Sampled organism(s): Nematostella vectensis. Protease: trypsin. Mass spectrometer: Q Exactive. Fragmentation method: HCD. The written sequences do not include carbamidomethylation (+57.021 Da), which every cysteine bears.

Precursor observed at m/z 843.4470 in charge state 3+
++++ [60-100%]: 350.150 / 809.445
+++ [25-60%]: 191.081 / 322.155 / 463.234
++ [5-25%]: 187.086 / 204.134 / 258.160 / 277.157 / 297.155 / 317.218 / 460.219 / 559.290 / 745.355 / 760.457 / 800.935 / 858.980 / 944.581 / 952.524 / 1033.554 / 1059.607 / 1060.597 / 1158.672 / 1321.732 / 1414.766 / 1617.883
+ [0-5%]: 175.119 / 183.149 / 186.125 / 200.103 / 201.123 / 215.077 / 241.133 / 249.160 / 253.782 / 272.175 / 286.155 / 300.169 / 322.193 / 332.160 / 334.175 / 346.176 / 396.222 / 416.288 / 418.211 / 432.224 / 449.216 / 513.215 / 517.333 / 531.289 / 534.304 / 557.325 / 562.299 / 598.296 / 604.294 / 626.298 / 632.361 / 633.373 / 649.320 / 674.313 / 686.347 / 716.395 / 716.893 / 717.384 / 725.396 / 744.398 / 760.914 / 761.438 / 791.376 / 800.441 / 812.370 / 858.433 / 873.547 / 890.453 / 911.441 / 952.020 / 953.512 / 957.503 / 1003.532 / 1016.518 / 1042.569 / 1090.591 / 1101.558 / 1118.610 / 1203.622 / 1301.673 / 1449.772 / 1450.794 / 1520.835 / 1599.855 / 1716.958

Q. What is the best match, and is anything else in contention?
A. YWIYWVPAQYVDAIKDTVLGK
ID confidence: 0.99

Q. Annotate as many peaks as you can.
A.
m/z 186.125: y2-H2O
m/z 200.103: AQ internal
m/z 201.123: TV internal
m/z 204.134: y2
m/z 249.160: IY-CO internal
m/z 258.160: WV-CO internal
m/z 272.175: WI-CO internal
m/z 277.157: IY internal
m/z 286.155: WV internal
m/z 297.155: PAQ internal
m/z 300.169: WI internal
m/z 317.218: y3
m/z 322.155: a2
m/z 350.150: b2
m/z 396.222: VPAQ internal
m/z 416.288: y4
m/z 449.216: YWV internal
m/z 460.219: PAQY internal
m/z 463.234: b3
m/z 517.333: y5
m/z 559.290: PAQYV internal
m/z 562.299: IYWV internal
m/z 626.298: b4
m/z 632.361: y6
m/z 674.313: PAQYVD internal
m/z 716.395: y13-H2O^2
m/z 716.893: y13-NH3^2
m/z 725.396: y13^2
m/z 760.457: y7
m/z 760.914: y14^2
m/z 800.441: y15-H2O^2
m/z 800.935: y15-NH3^2
m/z 809.445: y15^2
m/z 812.370: b5
m/z 858.980: y16^2
m/z 873.547: y8
m/z 911.441: b6
m/z 944.581: y9
m/z 952.020: y17^2
m/z 952.524: y17^2 M+1
m/z 1033.554: y18^2
m/z 1042.569: y10-NH3
m/z 1059.607: y10
m/z 1158.672: y11
m/z 1321.732: y12
m/z 1520.835: y14
m/z 1599.855: y15-H2O
m/z 1617.883: y15
m/z 1716.958: y16

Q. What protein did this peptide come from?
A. Ubiquitin-like domain-containing protein (NEMVEDRAFT_v1g93761, A7RUD6), residues 221 to 241; the same sequence is also encoded elsewhere (other genes: 1).

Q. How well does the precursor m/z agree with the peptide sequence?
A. Error in ppm: +1.6 (calculated m/z 843.4457).